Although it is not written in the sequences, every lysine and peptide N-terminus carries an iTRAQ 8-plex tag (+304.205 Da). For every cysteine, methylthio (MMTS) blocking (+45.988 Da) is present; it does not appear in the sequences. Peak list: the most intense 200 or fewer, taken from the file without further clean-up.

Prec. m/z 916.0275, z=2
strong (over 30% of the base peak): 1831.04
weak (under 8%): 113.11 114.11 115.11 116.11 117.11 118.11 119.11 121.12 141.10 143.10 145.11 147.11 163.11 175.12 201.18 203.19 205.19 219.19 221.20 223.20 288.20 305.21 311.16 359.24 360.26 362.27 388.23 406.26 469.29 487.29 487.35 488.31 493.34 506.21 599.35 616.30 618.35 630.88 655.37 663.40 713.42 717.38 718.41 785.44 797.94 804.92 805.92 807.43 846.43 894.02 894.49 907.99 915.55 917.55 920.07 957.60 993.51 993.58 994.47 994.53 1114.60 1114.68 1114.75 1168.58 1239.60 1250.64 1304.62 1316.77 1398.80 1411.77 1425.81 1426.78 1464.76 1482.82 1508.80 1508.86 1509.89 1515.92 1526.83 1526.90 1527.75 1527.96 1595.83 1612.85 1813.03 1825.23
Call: TKFETEQALR, fairly confident
PTMs: only the fixed ones
Calculated mass: 1830.0461 Da
Intensity explained: 25%
Precursor neutral mass: 1830.040 Da
Order not shown by the fragments: T5-E6
Fragment matches: reporter (113.11), reporter (114.11), reporter (115.11), reporter (116.11), reporter (117.11), reporter (118.11), reporter (119.11), reporter (121.12), y1 (175.12), y2 (288.20), tag ion (305.21), y3 (359.24), b1 (406.26), y4-H2O (469.29), y4 (487.29), b5-H2O^2+ (599.35), y9^2+ (713.42), y6 (717.38), y7 (846.43), y8 (993.51), b4 (1114.68), y9 (1425.81), b8-NH3 (1526.83)

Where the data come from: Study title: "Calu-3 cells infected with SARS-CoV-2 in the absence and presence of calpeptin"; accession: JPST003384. The sample was taken from Homo sapiens. Sample details: strain: Calu-3; material: cells. The digest was prepared with trypsin. The experiment used TripleTOF 5600 as its mass spectrometer.